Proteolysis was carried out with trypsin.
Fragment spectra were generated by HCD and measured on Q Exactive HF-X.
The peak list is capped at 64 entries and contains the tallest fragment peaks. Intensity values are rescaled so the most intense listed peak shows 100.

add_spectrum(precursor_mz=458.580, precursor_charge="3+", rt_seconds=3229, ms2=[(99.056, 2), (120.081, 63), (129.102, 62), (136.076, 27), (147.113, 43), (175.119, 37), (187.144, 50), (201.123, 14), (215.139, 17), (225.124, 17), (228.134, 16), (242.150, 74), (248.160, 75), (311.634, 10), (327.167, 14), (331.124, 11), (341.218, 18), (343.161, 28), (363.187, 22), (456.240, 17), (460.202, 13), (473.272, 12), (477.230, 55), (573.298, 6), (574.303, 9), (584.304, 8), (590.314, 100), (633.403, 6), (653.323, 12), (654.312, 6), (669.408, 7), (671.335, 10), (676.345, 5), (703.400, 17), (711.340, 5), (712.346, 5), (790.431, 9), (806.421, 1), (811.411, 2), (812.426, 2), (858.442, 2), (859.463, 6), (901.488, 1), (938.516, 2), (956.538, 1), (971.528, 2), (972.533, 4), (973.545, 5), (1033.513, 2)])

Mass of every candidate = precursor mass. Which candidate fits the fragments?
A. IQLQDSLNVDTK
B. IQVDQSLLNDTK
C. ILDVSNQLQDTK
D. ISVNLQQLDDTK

B, that is, IQVDQSLLNDTK.

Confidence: very strong
Fragment ions: 129.102 is y1-H2O+; 147.113 is y1+; 201.123 is int. SL; 225.124 is b2-NH3+; 228.134 is int. QV; 242.150 is b2+; 248.160 is y2+; 331.124 is int. DQS; 341.218 is b3+; 343.161 is int. QVD; 363.187 is y3+; 456.240 is b4+; 460.202 is y4-NH3+; 477.230 is y4+; 584.304 is b5+; 590.314 is y5+; 653.323 is b6-H2O+; 654.312 is b6-NH3+; 671.335 is b6+; 703.400 is y6+; 790.431 is y7+; 1033.513 is y9+